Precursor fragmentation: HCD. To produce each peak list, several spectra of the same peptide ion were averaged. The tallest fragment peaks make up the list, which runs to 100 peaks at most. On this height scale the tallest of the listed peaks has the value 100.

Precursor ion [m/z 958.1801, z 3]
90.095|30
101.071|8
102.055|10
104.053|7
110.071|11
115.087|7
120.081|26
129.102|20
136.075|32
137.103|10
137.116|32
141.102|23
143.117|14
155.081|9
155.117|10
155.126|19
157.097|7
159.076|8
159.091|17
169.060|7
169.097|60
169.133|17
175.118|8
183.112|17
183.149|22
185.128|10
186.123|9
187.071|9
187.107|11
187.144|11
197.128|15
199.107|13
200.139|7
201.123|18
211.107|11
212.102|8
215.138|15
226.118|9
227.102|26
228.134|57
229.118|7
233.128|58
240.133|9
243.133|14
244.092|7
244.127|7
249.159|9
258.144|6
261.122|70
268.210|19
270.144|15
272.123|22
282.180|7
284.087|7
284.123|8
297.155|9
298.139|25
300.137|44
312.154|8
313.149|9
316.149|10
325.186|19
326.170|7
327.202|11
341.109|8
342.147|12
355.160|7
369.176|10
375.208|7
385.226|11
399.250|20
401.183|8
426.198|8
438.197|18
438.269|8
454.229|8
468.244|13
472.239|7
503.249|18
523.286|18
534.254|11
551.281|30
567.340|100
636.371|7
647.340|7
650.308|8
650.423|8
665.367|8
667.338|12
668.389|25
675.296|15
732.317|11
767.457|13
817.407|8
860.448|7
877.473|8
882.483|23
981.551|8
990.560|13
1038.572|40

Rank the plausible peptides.
LNVPENPIIPYIEGDGIGVDVTPAMLK[+8.0142] - 99%

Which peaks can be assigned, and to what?
102.06: immonium E, 104.05: immonium M, 136.08: immonium Y, 137.12: y1-H2O, 155.13: y1, 200.14: a2, 211.11: b2-NH3, 228.13: b2, 268.21: y2, 270.14: int. TPA, 272.12: int. GVD, 298.14: int. DVT-H2O, 300.14: int. PAM, 316.15: int. DVT, 325.19: int. NPI, 326.17: int. VPE, 327.20: b3, 399.25: y3, 401.18: int. TPAM, 438.20: int. PENP, 438.27: int. NPII, 454.23: int. ENPI, 503.25: int. PYIE, 551.28: int. PENPI, 567.34: y5, 650.31: b6-NH3, 667.34: b6, 668.39: y6, 675.30: int. PYIEGD, 767.46: y7, 860.45: b8-NH3, 877.47: b8, 882.48: y8, 981.55: y9, 990.56: b9, 1038.57: y10

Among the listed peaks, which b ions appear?
b2, b3, b6, b8 and b9.

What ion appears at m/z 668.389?
m/z 668.389 is assigned as y6, that is, the last 6 residues (TPAMLK), charge 1+.

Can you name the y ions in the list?
y1, y2, y3, y5, y6, y7, y8, y9 and y10.

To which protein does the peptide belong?
Isocitrate dehydrogenase [NADP] (icd, P08200), residues 21 to 47.